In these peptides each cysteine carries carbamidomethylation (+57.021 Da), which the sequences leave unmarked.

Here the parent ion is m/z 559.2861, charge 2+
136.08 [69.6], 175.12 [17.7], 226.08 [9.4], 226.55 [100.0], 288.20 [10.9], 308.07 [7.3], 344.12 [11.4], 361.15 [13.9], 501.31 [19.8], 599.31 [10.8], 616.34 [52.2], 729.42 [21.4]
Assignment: [-17.0265]-QNYLDNVLR 99%
Modified residues: cyclisation to pyroglutamate on the N-terminus; Calculated monoisotopic mass: 1116.5564 Da; Matched intensity: 66%; From protein: Cellobiose phosphorylase (SAMN02745226_00450, A0A1M7S434); Taxon: Fervidobacterium gondwanense; Measured neutral mass: 1116.558 Da
Annotated peaks:
imm. Y	136.08
y1	175.12
b2	226.08
y2	288.20
a3	361.15
y4	501.31
y5-NH3	599.31
y5	616.34
y6	729.42

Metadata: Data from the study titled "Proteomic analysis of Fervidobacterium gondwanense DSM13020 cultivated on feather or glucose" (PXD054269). Sample source (organism): Fervidobacterium gondwanense DSM 13020. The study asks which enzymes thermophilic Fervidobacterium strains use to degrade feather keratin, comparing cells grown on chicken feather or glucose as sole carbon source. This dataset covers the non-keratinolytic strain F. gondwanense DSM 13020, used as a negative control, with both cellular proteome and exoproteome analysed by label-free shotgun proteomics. Conditions of this sample: strain: DSM 13020; genome: CP126501. Protein cleavage by trypsin. Tandem mass spectra were obtained on Orbitrap Exploris 480.